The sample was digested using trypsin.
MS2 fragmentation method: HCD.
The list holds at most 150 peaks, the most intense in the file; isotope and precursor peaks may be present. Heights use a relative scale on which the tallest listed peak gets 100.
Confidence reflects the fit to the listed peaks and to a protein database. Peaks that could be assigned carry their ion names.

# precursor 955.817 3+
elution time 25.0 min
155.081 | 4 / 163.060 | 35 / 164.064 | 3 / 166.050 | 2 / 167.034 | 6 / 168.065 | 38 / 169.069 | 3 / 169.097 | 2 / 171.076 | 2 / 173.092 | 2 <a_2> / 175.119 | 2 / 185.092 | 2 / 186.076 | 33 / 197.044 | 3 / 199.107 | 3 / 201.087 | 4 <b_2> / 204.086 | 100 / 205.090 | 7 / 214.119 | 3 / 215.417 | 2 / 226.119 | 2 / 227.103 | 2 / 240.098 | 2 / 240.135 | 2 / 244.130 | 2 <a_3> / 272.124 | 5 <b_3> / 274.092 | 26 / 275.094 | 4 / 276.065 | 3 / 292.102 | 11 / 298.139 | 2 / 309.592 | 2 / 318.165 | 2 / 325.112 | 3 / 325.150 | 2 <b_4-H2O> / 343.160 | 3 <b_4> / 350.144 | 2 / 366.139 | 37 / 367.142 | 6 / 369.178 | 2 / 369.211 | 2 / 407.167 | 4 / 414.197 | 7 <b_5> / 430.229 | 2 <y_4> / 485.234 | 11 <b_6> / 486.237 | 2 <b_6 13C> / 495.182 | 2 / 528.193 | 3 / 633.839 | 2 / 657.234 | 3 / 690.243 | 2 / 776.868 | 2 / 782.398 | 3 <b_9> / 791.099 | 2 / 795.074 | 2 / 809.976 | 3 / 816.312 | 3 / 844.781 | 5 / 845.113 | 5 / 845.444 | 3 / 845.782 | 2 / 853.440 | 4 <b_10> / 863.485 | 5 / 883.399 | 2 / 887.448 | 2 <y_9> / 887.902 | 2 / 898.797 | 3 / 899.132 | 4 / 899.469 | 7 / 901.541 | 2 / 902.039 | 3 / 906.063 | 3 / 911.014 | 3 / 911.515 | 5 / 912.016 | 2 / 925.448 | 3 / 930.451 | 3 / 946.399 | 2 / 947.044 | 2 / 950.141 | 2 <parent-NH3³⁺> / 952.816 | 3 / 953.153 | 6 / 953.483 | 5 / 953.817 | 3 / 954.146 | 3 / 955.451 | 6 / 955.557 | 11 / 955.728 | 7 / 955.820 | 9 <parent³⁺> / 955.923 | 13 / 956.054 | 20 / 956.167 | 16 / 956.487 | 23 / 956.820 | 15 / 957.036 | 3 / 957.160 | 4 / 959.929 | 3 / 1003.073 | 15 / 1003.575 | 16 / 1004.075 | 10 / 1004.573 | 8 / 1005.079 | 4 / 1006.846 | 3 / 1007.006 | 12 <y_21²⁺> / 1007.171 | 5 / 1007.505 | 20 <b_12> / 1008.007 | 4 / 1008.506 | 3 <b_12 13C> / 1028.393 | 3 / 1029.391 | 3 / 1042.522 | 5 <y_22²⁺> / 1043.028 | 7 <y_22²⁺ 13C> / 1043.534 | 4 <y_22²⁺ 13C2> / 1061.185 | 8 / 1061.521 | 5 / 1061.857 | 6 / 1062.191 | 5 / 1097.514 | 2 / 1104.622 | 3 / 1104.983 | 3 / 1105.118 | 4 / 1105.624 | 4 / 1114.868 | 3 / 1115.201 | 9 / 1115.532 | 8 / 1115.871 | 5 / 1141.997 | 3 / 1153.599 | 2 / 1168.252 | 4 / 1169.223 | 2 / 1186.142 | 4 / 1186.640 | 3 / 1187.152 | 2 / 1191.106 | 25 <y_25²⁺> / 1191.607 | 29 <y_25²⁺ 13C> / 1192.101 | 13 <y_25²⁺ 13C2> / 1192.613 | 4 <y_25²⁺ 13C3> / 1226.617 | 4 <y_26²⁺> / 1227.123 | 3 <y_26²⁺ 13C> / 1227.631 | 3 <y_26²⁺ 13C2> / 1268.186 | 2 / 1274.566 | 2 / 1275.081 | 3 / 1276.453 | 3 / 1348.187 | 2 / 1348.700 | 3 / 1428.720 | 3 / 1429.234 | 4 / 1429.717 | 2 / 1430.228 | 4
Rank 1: AEAAAAPTVAPGPAQPGHVSPTPATTSPGEK - 0.90
Theoretical neutral mass: 2864.4305 Da
Explained intensity: 20%
Bonds covered: 10 of 30
Precursor neutral mass: 2864.429 Da
Order not shown by the fragments: A1-E2, P7-V9, P11-G12, P13-T22, P23-S27, P28-K31